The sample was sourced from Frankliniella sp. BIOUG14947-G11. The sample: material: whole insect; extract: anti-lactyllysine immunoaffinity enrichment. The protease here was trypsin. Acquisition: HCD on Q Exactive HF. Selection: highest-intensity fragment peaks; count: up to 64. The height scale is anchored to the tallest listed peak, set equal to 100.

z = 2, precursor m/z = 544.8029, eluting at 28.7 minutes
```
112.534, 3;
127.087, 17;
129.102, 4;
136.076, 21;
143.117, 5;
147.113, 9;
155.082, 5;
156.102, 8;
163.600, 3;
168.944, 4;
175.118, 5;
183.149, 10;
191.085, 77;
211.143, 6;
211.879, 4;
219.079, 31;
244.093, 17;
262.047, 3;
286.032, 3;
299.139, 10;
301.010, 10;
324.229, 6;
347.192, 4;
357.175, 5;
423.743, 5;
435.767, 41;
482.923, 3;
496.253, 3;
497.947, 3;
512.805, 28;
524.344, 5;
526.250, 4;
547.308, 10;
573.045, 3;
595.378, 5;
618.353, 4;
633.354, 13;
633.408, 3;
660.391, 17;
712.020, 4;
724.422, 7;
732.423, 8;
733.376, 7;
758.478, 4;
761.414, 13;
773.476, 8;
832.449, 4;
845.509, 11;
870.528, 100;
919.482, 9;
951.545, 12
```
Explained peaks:
| m/z | ion |
|---|---|
| 147.113 | y1 +K |
| 347.192 | y3 +AE |
| 547.308 | y4 +K(lac) |
| 660.391 | y5 +L |
| 773.476 | y6 +I |
| 870.528 | y7 +P |
| 435.767 | y7(2+) |
| 219.079 | b2 +M(ox)A |
| 129.102 | y1-H2O |
| 155.082 | b2-CH4SO |
| 191.085 | a2 |
| 512.805 | parent-CH4SO(2+) |
| 183.149 | internal PI-CO |
| 211.143 | internal PI |
| 324.229 | internal PIL |
| 524.344 | internal PILK(lac) |
| 595.378 | internal PILK(lac)A |
| 724.422 | internal PILK(lac)AE |
Proposed sequence: M(ox)APILK(lac)AEK
Assignment confidence: good
PTMs: oxidation on M1 and lactylation on K6 | Calculated monoisotopic mass: 1087.5947 Da | Bonds covered: 6 of 8 | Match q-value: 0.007 | Measured neutral mass: 1087.591 Da | Stretches of unproven order: M1-A2, A7-E8